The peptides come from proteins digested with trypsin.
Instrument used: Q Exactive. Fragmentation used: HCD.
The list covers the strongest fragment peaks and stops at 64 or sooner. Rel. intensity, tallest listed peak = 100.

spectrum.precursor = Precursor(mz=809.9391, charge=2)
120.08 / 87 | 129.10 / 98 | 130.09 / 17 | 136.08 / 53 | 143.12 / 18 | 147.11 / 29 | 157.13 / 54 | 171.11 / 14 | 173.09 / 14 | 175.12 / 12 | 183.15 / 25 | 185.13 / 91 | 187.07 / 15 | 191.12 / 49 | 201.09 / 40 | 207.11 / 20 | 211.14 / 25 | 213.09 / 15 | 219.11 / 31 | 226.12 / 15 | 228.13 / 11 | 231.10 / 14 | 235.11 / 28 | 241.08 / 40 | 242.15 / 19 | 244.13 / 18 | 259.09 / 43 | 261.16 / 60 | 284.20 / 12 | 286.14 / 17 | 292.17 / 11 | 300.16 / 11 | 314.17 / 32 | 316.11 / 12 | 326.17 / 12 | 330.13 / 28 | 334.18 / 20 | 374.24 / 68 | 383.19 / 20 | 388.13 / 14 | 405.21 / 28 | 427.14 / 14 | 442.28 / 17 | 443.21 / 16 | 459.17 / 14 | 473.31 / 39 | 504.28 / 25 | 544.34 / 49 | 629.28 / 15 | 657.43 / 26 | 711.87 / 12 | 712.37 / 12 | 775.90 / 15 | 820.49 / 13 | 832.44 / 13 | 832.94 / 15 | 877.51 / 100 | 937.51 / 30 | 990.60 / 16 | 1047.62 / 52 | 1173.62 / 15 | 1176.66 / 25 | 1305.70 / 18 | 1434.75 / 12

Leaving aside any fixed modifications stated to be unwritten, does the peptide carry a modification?
Negative.

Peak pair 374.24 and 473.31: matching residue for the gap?
The difference is 99.07, which corresponds to valine (V), residue mass 99.07.

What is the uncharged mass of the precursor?
1617.864 Da, found by subtracting 1.00728 from the m/z and multiplying the difference by 2.

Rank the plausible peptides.
1. IAEEEGIGYIAVLNK 0.99

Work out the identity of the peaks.
ion	m/z
y8	877.51
y1-H2O	129.10
b2	185.13
y3	374.24
y2	261.16
a2	157.13
Y immonium	136.08
y10	1047.62
y5	544.34
internal EE	259.09
internal AE	201.09
internal EE-H2O	241.08
y4	473.31
b3	314.17
y1	147.11
internal AEE	330.13
internal GYIA	405.21
y6	657.43
y11	1176.66
internal IGY	334.18
y12	1305.70
internal GI-CO	143.12
y2-NH3	244.13
y1-NH3	130.09
b4	443.21
y9	990.60
b6	629.28
internal EG	187.07
internal GI	171.11
internal AEEE	459.17
internal EE-CO	231.10
internal AE-CO	173.09
internal EEE	388.13
y7	820.49
y13	1434.75
internal IAV	284.20
internal EEG	316.11
internal EGI	300.16
internal LN	228.13